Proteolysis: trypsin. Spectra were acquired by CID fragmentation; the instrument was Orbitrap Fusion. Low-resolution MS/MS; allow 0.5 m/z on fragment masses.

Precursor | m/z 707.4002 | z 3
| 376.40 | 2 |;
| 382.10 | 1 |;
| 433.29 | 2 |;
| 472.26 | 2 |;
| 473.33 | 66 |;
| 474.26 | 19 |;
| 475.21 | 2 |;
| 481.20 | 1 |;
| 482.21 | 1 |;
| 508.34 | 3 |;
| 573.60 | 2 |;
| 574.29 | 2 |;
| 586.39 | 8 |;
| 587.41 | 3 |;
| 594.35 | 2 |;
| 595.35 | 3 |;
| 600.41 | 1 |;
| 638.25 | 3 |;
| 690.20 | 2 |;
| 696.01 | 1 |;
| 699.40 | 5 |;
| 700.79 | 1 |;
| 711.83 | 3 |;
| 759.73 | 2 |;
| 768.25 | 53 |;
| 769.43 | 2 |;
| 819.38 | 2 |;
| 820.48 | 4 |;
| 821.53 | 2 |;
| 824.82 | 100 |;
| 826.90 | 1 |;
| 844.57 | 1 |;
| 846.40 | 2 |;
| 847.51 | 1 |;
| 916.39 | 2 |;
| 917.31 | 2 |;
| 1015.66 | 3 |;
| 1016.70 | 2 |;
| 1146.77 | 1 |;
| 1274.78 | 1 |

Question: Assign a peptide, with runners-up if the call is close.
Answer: (tmt)-ELGANSDVMQFLIPK(tmt)
Assignment confidence: firm
Could also be: none

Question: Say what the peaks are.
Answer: y2+ (473.33) | y3+ (586.39) | y4+ (699.40) | b2+ (472.26) | b7+ (916.39) | b8+ (1015.66) | b8++ (508.34) | b10++ (638.25) | b11++ (711.83) | b12++ (768.25) | y13++ or b13++ (824.82) | y2+ isotope (474.26) | y3+ isotope (587.41) | b7+ isotope (917.31) | b8+ isotope (1016.70)